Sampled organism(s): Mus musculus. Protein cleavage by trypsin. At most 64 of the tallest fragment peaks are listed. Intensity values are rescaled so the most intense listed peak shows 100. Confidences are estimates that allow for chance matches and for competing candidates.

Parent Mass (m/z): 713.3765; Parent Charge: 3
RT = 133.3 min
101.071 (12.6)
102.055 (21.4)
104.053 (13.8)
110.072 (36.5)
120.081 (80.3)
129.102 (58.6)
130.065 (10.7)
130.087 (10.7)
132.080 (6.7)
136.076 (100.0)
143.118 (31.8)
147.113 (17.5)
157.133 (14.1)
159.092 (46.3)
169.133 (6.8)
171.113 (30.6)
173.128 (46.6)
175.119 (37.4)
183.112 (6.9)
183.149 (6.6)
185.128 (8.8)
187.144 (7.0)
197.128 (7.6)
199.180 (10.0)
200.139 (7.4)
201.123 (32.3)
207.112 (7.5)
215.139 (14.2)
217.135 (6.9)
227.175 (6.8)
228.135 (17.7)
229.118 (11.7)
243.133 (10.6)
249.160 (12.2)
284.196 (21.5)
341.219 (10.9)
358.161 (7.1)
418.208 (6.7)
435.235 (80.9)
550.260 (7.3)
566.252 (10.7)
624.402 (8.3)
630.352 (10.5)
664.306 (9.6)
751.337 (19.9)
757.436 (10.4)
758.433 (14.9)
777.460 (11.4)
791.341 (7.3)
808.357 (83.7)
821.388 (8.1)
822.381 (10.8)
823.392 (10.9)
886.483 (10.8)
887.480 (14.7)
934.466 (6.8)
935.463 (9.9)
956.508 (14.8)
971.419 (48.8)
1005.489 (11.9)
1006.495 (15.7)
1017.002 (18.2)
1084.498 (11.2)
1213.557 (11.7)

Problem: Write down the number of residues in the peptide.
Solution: 19 residues long.

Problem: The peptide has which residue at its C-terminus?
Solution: Arginine (R)

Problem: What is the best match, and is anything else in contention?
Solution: AVLLNLSTIELYGSNDPYR, high

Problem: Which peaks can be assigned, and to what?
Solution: 175.119 [y1], 435.235 [y3], 550.260 [y4], 664.306 [y5], 751.337 [y6], 808.357 [y7], 971.419 [y8], 1084.498 [y9], 1213.557 [y10], 171.113 [b2], 284.196 [b3], 624.402 [b6], 418.208 [y3-NH3], 143.118 [a2], 173.128 [int(LS-CO)], 183.112 [int(LS-H2O)], 187.144 [int(TI-CO)], 197.128 [int(TI-H2O)], 199.180 [int(LL-CO)], 200.139 [int(LN-CO)], 201.123 [int(LS)], 215.139 [int(TI)], 227.175 [int(LL)], 228.135 [int(LN)], 243.133 [int(IE)], 341.219 [int(LLN)], 102.055 [imm(E)], 136.076 [imm(Y)]